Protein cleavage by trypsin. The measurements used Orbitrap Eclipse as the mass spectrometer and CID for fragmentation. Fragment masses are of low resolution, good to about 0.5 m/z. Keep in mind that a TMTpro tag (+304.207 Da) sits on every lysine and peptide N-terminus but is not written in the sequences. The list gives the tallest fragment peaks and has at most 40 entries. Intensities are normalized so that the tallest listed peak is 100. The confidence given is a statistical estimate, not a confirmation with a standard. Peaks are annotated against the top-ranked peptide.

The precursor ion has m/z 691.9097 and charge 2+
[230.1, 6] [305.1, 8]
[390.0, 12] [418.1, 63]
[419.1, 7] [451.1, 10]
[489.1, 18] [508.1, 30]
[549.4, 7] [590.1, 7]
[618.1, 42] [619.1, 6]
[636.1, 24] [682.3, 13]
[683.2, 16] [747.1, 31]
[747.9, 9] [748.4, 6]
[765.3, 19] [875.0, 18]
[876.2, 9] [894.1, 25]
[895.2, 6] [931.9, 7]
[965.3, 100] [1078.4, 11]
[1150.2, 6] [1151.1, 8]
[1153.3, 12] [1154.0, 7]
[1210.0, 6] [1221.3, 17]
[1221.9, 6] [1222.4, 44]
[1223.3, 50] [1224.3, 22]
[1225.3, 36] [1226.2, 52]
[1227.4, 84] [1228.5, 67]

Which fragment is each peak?
965.3  y6
418.1  b1
618.1  b3
747.1  b4
508.1  y2
894.1  y5
636.1  y3
765.3  y4
875.0  b5
489.1  b2
390.0  a1
451.1  y1
747.9  b4 isotope
419.1  b1 isotope
590.1  a3
895.2  y5 isotope
748.4  y4-NH3

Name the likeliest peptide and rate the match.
{"IAEEQGK": "very strong, 99%"}

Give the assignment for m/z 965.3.
m/z 965.3 is identified as y6, representing the last 6 residues (AEEQGK), charge 1+.